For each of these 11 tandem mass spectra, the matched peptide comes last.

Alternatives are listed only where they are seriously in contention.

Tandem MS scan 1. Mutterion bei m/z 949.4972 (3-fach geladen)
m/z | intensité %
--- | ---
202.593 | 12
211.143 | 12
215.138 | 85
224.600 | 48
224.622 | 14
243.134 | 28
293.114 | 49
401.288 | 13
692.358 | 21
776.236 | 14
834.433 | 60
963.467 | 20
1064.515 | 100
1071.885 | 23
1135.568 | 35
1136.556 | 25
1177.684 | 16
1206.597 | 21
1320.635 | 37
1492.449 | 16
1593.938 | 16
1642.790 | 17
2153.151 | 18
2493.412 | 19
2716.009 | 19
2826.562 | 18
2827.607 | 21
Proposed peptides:
- EIYEPLAVKEQIINAATEAAC(+57.02)MILR - 0.90
Mods: carbamidomethylation on C21 | Chemical formula: C125H208N32O39S2 | Error: -0.7 ppm
Fragment ions: 211.143 = internal PL, 215.138 = a2, 243.134 = b2, 293.114 = internal YE, 401.288 = y3, 692.358 = y5, 834.433 = y7, 963.467 = y8, 1064.515 = y9, 1135.568 = y10, 1206.597 = y11, 1320.635 = y12

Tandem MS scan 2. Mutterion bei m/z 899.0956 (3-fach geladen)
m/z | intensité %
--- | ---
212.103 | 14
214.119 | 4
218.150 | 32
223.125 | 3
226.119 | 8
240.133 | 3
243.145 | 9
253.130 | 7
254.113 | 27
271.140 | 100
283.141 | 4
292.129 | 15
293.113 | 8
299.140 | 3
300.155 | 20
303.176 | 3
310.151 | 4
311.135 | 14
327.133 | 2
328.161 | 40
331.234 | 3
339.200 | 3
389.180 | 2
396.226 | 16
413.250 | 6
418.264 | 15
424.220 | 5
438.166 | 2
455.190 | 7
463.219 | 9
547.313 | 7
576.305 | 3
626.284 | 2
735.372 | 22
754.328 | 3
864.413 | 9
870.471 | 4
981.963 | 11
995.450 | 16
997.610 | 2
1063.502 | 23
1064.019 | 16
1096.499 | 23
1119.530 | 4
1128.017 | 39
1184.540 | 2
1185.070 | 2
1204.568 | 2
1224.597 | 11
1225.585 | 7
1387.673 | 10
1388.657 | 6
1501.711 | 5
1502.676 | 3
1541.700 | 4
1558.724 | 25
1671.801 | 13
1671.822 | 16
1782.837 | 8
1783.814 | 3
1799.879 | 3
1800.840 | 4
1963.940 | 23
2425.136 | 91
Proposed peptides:
- NGVGIEYYQLGNYKTMEGMESIAK - 0.99
Mods: none | Chemical formula: C118H183N29O39S2 | Error: -0.7 ppm
Fragment ions: 214.119 = internal GVG, 218.150 = y2, 243.145 = a3, 253.130 = b3-18, 254.113 = b3-17, 271.140 = b3, 292.129 = internal YQ, 293.113 = internal EY, 299.140 = internal YY-28, 300.155 = internal GIE, 310.151 = b4-18, 311.135 = b4-17, 327.133 = internal YY, 328.161 = b4, 331.234 = y3, 418.264 = y4, 424.220 = b5-17, 455.190 = internal YYQ, 463.219 = internal GIEY, 547.313 = y5, 735.372 = y7, 864.413 = y8, 981.963 = y17^2, 995.450 = y9, 1063.502 = y18^2, 1096.499 = y10, 1128.017 = y19^2, 1204.568 = y21-17^2, 1224.597 = y11, 1387.673 = y12, 1501.711 = y13, 1541.700 = y14-17, 1558.724 = y14, 1671.801 = y15, 1782.837 = y16-17, 1799.879 = y16, 2425.136 = y21

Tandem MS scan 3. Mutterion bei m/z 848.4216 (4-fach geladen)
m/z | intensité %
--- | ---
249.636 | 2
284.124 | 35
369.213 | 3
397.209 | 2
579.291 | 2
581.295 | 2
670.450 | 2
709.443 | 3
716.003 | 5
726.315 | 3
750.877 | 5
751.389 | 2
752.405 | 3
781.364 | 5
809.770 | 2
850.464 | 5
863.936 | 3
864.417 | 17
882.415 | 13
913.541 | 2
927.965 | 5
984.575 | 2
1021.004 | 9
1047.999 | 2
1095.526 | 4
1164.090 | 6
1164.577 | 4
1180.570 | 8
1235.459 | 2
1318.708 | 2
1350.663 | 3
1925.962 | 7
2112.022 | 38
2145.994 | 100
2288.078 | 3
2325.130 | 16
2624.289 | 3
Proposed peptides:
- VDNHLAMTIAGGVADAQNLVDTMRYNANIFR - 0.90
Mods: none | Chemical formula: C145H232N44O46S2 | Error: -1.1 ppm
Fragment ions: 579.291 = b5, 781.364 = b7, 863.936 = y14^2, 882.415 = b8, 927.965 = y15^2, 1021.004 = y17^2, 1047.999 = y18-17^2, 1095.526 = b22-17^2, 1180.570 = b12, 1350.663 = b14, 1925.962 = y16, 2112.022 = y18, 2325.130 = y21

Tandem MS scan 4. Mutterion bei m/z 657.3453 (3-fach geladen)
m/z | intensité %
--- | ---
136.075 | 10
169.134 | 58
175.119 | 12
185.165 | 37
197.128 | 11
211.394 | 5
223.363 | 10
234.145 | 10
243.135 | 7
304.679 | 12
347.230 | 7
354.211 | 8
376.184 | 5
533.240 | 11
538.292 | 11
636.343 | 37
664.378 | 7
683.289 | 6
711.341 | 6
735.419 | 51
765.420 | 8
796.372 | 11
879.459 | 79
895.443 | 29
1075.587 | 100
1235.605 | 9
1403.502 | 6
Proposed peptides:
- HKGAEIVC(+57.02)PVNTSMVLSK - 0.90
Mods: carbamidomethylation on C8 | Chemical formula: C84H144N24O26S2 | Error: +0.8 ppm
Fragment ions: 169.134 = internal PV-28, 197.128 = internal PV, 234.145 = y2, 243.135 = internal EI, 347.230 = y3, 538.292 = y10^2, 636.343 = b6, 664.378 = y6, 735.419 = b7, 765.420 = y7, 879.459 = y8, 895.443 = b8, 1075.587 = y10, 1235.605 = y11

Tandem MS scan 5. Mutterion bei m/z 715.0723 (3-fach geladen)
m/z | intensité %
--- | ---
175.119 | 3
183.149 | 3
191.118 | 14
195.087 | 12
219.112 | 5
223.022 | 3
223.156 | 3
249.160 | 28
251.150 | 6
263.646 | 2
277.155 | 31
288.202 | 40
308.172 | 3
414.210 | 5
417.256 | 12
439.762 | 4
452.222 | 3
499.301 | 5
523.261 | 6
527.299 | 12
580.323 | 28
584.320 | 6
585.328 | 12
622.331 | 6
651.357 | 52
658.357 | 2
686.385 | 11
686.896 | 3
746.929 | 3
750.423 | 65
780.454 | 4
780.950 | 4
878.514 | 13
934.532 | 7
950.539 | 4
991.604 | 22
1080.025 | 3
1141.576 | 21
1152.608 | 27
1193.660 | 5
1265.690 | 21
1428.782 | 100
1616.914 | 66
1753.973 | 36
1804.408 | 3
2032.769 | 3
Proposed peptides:
- IYLHGPIGVSDLKVAYGGRK - 0.99
Mods: none | Chemical formula: C99H159N27O26 | Error: +0.1 ppm
Fragment ions: 195.087 = internal HG, 223.156 = internal LH-28, 249.160 = a2, 251.150 = internal LH, 277.155 = b2, 308.172 = internal LHG, 414.210 = internal YLH, 417.256 = y4, 439.762 = y8^2, 499.301 = a4, 527.299 = b4, 580.323 = y5, 584.320 = b5, 585.328 = y17^3, 651.357 = y6, 746.929 = b14^2, 750.423 = y7, 780.454 = y15^2, 780.950 = y15^2+i, 878.514 = y8, 950.539 = b9, 991.604 = y9, 1152.608 = b11, 1193.660 = y11, 1265.690 = b12, 1616.914 = y16, 1753.973 = y17

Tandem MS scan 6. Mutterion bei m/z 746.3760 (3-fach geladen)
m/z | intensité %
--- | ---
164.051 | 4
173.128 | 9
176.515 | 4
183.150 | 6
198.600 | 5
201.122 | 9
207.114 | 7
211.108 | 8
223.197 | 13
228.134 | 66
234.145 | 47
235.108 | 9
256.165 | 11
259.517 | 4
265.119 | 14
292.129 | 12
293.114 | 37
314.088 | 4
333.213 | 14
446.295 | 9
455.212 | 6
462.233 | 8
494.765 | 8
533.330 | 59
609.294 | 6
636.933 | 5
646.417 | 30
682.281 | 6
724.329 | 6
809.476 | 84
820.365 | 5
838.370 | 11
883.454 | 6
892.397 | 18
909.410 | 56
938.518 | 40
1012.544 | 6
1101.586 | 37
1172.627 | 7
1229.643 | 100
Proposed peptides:
- VQYAFDNAVGAYEYISLVSK - 0.99
Mods: none | Chemical formula: C104H153N23O32 | Error: +0.4 ppm
Fragment ions: 173.128 = internal IS-28, 201.122 = internal IS, 207.114 = internal YA-28, 211.108 = b2-17, 228.134 = b2, 234.145 = y2, 235.108 = internal YA, 265.119 = internal YE-28, 292.129 = internal QY, 293.114 = internal YE, 333.213 = y3, 446.295 = y4, 462.233 = b4, 533.330 = y5, 609.294 = b5, 646.417 = y6, 724.329 = b6, 809.476 = y7, 820.365 = b7-18, 838.370 = b7, 892.397 = b8-17, 909.410 = b8, 938.518 = y8, 1101.586 = y9, 1172.627 = y10, 1229.643 = y11

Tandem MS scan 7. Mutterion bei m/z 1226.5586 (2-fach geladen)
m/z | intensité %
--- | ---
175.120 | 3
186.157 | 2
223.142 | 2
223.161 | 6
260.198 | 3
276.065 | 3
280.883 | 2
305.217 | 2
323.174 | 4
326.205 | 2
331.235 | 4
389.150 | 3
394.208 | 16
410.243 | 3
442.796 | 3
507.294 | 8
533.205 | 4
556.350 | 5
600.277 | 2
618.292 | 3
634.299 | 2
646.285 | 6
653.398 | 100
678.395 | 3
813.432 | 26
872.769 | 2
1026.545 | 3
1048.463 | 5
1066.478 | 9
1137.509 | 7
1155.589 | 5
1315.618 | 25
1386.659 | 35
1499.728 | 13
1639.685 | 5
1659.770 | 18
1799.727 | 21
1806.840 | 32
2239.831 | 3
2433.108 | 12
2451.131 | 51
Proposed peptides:
- EKDC(+57.02)IFC(+57.02)LAC(+57.02)ENVC(+57.02)PPQAIK - 0.99
Mods: carbamidomethylation on C4, carbamidomethylation on C7, carbamidomethylation on C10 and carbamidomethylation on C14 | Chemical formula: C103H166N28O33S4 | Error: -1.2 ppm
Fragment ions: 260.198 = y2, 276.065 = internal DC(+57.02), 323.174 = internal PPQ, 331.235 = y3, 389.150 = internal DC(+57.02)I, 394.208 = internal PPQA, 410.243 = internal PQAI, 507.294 = internal PPQAI, 533.205 = b4, 556.350 = y5, 618.292 = a5, 646.285 = b5, 653.398 = y6, 813.432 = y7, 1026.545 = y9, 1048.463 = b8-18, 1066.478 = b8, 1137.509 = b9, 1155.589 = y10, 1315.618 = y11, 1386.659 = y12, 1499.728 = y13, 1639.685 = b13, 1659.770 = y14, 1799.727 = b14, 1806.840 = y15

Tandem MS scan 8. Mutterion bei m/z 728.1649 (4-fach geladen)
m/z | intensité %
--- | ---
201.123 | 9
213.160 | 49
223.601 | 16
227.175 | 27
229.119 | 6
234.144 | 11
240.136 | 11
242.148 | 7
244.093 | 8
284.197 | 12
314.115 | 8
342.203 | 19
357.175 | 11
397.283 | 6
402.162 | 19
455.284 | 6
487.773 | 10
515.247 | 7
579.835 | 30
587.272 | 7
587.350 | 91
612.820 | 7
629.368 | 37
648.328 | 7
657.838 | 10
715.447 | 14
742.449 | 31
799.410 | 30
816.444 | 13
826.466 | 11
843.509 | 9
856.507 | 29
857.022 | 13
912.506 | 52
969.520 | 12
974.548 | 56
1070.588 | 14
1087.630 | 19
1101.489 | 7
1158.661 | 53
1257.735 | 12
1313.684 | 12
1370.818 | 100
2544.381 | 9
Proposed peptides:
- IVEKVDDIGTQDLILVALMQKPKQSK - 0.99
Mods: none | Chemical formula: C129H225N33O40S | Error: -0.1 ppm
Fragment ions: 201.123 = internal VE-28, 213.160 = b2, 227.175 = internal LI, 229.119 = internal VE, 234.144 = y2, 244.093 = internal QD, 284.197 = internal LVA, 342.203 = b3, 357.175 = internal QDL, 397.283 = internal ILVA, 402.162 = internal GTQD, 455.284 = internal DLIL, 487.773 = y8^2, 579.835 = y10^2, 587.350 = y5, 629.368 = y11^2, 648.328 = b12-18^2, 715.447 = y6, 742.449 = y13^2, 799.410 = b7, 826.466 = y7-17, 843.509 = y7, 856.507 = y15^2, 912.506 = b8, 969.520 = b9, 974.548 = y8, 1070.588 = b10, 1087.630 = y9, 1158.661 = y10, 1257.735 = y11, 1313.684 = b12, 1370.818 = y12

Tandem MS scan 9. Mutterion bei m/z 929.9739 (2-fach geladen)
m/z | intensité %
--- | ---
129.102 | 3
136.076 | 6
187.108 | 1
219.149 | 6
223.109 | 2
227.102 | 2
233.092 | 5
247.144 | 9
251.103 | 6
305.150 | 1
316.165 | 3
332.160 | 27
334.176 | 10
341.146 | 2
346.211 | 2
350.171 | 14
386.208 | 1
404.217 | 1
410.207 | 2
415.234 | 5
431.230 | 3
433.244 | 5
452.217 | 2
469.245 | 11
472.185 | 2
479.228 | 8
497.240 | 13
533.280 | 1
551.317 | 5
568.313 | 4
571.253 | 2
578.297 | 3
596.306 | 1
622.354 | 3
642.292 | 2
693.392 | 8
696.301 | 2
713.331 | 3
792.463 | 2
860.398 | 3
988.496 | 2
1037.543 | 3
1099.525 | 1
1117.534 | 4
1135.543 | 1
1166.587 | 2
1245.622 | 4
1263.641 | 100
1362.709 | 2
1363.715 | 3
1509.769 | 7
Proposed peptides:
- YSVFVPENMVAAFKEK - 0.99
Mods: none | Chemical formula: C87H131N19O24S | Error: -0.1 ppm
Fragment ions: 129.102 = y1-18, 136.076 = imm Y, 187.108 = internal SV, 219.149 = internal VF-28, 223.109 = a2, 227.102 = internal PE, 233.092 = b2-18, 247.144 = internal VF, 251.103 = b2, 316.165 = internal SVF-18, 332.160 = b3-18, 334.176 = internal SVF, 341.146 = internal PEN, 346.211 = internal VFV, 350.171 = b3, 433.244 = internal SVFV, 469.245 = a4, 472.185 = internal PENM, 479.228 = b4-18, 497.240 = b4, 551.317 = y4, 568.313 = a5, 571.253 = internal PENMV, 578.297 = b5-18, 596.306 = b5, 622.354 = y5, 642.292 = internal PENMVA, 693.392 = y6, 792.463 = y7, 1037.543 = y9, 1166.587 = y10, 1245.622 = y11-18, 1263.641 = y11, 1362.709 = y12, 1509.769 = y13

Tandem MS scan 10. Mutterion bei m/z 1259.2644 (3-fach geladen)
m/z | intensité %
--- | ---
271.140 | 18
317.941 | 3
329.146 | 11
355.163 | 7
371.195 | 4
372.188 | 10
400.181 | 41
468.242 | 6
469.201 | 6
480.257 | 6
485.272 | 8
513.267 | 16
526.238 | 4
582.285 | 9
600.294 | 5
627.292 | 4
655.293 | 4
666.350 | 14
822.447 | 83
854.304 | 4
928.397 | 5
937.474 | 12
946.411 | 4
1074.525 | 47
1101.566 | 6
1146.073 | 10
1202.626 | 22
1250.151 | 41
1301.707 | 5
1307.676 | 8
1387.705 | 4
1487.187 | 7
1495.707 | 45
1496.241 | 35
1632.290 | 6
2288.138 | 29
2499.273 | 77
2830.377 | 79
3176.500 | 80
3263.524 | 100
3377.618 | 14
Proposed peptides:
- AAGAELSWC(+57.02)GC(+57.02)NPLSTQDDVAASLVKHDGVSVFASR - 0.90
Mods: carbamidomethylation on C9 and carbamidomethylation on C11 | Chemical formula: C160H251N47O55S2 | Error: -0.4 ppm
Fragment ions: 271.140 = b4, 329.146 = internal AGAE, 371.195 = internal GAEL, 372.188 = a5, 400.181 = b5, 480.257 = y4, 485.272 = a6, 513.267 = b6, 582.285 = b7-18, 600.294 = b7, 666.350 = y6, 822.447 = y8, 928.397 = b9-18, 937.474 = y9, 946.411 = b9, 1074.525 = y10, 1101.566 = y21^2, 1202.626 = y11, 1250.151 = y24^2, 1301.707 = y12, 1487.187 = y28-17^2, 1495.707 = y28^2, 1632.290 = y30^2, 2499.273 = y24, 2830.377 = y27, 3176.500 = y29, 3263.524 = y30

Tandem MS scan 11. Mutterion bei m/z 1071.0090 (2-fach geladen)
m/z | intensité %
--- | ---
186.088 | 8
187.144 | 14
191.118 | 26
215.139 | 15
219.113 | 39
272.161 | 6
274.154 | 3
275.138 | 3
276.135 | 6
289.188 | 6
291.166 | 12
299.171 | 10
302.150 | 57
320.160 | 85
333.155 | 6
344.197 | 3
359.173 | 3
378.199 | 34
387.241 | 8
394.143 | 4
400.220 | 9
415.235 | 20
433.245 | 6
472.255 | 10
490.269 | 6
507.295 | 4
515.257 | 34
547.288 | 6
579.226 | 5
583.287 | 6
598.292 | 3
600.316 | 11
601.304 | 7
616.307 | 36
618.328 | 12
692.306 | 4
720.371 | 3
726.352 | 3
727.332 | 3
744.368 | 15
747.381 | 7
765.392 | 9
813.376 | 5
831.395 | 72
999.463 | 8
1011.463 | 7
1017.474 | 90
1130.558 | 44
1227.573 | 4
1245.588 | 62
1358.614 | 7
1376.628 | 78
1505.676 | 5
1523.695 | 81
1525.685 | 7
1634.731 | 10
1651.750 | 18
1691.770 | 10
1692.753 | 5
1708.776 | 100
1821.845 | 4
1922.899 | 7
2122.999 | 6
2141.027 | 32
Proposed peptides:
- AFTLGQFMDIWSQTHSGSK - 0.99
Mods: none | Chemical formula: C96H141N25O29S | Error: -0.6 ppm
Fragment ions: 186.088 = internal GQ, 187.144 = internal TL-28, 191.118 = a2, 215.139 = internal TL, 219.113 = b2, 272.161 = internal TLG, 276.135 = internal QF, 291.166 = y3, 299.171 = internal LGQ, 302.150 = b3-18, 320.160 = b3, 333.155 = internal GQF, 378.199 = y4, 394.143 = internal FMD, 400.220 = internal TLGQ, 415.235 = b4-18, 433.245 = b4, 472.255 = b5-18, 490.269 = b5, 515.257 = y5, 598.292 = y6-18, 600.316 = b6-18, 601.304 = b6-17, 616.307 = y6, 618.328 = b6, 726.352 = y7-18, 727.332 = y7-17, 744.368 = y7, 747.381 = b7-18, 765.392 = b7, 831.395 = y8, 999.463 = y9-18, 1011.463 = b9, 1017.474 = y9, 1130.558 = y10, 1227.573 = y11-18, 1245.588 = y11, 1358.614 = y12-18, 1376.628 = y12, 1505.676 = y13-18, 1523.695 = y13, 1634.731 = y14-17, 1651.750 = y14, 1708.776 = y15, 1821.845 = y16, 1922.899 = y17

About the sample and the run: Sample source (organism): Nitrososphaera viennensis EN76. Protein digestion was performed with trypsin. Tandem mass spectra were obtained on Q Exactive Plus. Where isotope peaks gave a fragment's charge, it was converted to its singly charged m/z.